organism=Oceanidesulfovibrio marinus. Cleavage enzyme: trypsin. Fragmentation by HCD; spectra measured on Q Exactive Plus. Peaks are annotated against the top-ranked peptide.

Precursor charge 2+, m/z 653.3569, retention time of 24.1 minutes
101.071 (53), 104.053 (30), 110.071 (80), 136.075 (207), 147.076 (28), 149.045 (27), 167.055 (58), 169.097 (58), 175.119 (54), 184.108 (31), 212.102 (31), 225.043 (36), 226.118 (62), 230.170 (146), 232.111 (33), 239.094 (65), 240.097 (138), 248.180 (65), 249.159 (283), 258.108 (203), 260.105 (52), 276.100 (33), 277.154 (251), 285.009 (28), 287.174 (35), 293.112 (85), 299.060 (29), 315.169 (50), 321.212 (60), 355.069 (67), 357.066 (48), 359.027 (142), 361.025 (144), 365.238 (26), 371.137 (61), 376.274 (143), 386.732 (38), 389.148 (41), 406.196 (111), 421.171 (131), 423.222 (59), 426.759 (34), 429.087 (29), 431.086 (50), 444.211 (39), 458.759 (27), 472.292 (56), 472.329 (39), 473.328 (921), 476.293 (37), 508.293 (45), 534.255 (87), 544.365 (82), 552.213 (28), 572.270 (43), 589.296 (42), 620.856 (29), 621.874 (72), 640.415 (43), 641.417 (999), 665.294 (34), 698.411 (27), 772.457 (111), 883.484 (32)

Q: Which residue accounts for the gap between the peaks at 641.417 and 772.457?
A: That is a gap of 131.040, so it matches methionine (M) (residue mass 131.040).

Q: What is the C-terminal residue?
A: The residue is lysine (K).

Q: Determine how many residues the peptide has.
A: It has 9 residues.

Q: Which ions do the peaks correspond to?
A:
641.417	y4+
473.328	y2+
249.159	a2+
277.154	b2+
136.075	immonium Y
258.108	internal EQ
230.170	cleaved tag
376.274	y1+
240.097	internal EQ-H2O
421.171	internal YEQ
772.457	y5+
406.196	b3+
534.255	b4+
293.112	internal YE
544.365	y3+
371.137	internal EQM-H2O
321.212	y4++
169.097	internal PA
101.071	immonium Q
260.105	internal QM
389.148	internal EQM
386.732	y5++
665.294	b5+
232.111	internal QM-CO
883.484	y6-NH3+
104.053	immonium M
552.213	internal YEQM

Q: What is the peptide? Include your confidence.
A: LYEQMPAPK(tmt)
How sure: near certain, 99%